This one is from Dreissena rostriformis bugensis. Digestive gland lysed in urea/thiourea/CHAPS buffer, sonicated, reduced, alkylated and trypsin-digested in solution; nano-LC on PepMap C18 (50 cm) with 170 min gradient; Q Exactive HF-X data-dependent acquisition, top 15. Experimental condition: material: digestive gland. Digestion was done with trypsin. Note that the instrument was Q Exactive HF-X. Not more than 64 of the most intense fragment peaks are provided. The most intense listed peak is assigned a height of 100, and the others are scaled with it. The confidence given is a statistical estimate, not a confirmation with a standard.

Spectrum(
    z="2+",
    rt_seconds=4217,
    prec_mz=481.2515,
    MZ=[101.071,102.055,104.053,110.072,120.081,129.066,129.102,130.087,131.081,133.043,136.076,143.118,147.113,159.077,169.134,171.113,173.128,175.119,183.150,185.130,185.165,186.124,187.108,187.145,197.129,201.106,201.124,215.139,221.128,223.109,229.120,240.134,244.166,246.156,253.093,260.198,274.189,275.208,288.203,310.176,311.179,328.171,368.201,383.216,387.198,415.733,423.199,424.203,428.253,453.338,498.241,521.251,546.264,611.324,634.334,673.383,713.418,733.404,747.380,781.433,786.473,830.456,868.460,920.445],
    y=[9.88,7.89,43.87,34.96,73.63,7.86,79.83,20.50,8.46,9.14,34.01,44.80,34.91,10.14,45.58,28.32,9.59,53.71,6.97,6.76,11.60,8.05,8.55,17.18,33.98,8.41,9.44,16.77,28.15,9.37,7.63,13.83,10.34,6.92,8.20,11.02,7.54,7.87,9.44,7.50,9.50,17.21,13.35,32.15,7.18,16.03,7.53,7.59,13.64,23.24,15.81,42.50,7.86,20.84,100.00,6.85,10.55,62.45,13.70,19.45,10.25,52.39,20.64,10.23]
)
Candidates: {"MPVLSC[+57.0215]VR": "99%"}
Modifications: carbamidomethylation on C6; Formula: C40H72N12O11S2; Monoisotopic mass: 960.4885 Da; Error: -0.0 ppm; Bonds covered: 6 of 7; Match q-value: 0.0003; Observed mass: 960.488 Da; Order not fixed by the main ion series: S5-C6
Matched peaks:
104.053 → imm M
133.043 → imm C(cam)
175.119 → y1
201.106 → a2
274.189 → y2
328.171 → b3
415.733 → y7++
521.251 → y4
634.334 → y5
733.404 → y6
830.456 → y7